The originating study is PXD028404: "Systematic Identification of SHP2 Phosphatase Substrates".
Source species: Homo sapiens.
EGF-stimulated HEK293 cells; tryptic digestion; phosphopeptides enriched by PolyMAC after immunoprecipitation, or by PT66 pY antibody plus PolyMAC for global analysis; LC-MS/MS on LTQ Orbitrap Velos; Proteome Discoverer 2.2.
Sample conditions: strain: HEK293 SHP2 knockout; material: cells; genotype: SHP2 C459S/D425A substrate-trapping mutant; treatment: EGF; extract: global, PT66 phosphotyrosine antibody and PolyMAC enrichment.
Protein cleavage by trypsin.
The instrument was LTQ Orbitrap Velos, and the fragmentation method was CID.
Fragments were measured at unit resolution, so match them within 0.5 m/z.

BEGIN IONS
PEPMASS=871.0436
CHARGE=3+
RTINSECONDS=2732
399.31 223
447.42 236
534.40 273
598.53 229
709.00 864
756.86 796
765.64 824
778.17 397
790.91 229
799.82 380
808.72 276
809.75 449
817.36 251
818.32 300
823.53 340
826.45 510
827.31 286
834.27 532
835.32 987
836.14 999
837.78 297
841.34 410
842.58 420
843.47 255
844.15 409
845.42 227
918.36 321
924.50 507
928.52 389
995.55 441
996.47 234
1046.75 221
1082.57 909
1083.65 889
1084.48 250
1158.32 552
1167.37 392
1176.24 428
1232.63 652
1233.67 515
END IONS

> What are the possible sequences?
1. SREEDPTLTEEEISAM(ox)Y(ph)SSVNK | 0.90

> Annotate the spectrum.
447.42 (y4) | 534.40 (y5) | 598.53 (y10 2+) | 709.00 (b12 2+) | 765.64 (b13 2+) | 842.58 (y14 2+) | 918.36 (b16 2+) | 924.50 (y7) | 928.52 (b8) | 995.55 (y8) | 996.47 (y8 isotope) | 1046.75 (y18-H2O 2+) | 1082.57 (y9) | 1176.24 (b20 2+)

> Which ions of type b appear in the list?
b8, b12, b13, b16 and b20.

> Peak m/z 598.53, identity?
The peak at m/z 598.53 is the ion y10 2+, which here means the last 10 residues (ISAMYSSVNK), charge 2+.

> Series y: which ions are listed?
y4, y5, y7, y8, y9, y10 and y14.